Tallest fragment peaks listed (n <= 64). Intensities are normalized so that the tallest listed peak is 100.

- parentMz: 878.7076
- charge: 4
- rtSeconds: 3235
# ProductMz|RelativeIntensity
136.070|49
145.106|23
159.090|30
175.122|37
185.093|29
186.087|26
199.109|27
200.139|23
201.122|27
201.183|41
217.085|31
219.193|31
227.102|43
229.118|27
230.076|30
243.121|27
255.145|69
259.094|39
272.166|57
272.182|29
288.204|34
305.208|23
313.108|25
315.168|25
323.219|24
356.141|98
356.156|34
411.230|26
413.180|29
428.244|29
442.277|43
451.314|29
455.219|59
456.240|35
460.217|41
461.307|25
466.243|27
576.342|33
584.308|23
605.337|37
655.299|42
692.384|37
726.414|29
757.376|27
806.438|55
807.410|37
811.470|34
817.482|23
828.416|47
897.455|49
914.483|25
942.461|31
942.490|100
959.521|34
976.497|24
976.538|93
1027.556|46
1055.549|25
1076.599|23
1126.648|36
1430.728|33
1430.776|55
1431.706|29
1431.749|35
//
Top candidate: TDSRPSIANLAGENSIIDNLPEEVVANSYGLPR - fairly confident
Modifications: none; Cleavages seen: 13 of 32; Measured neutral mass: 3510.801 Da
Identified fragments:
175.12 → y1
217.09 → b2
255.15 → y2-17
272.17 → y2
315.17 → internal NSI
442.28 → y4
460.22 → b4
605.34 → y5
692.38 → y6
757.38 → b7
828.42 → b8
942.46 → b9
976.54 → y9
1027.56 → a10
1055.55 → b10
1430.73 → y13

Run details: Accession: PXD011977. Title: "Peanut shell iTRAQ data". Source organism: Arachis hypogaea. Recorded for this sample: run type: fraction series; material: shell; extract: high-pH reversed-phase peptide fraction; itraq channels: mixed treatment conditions. The proteins underwent trypsin digestion. Analysis was carried out on TripleTOF 5600.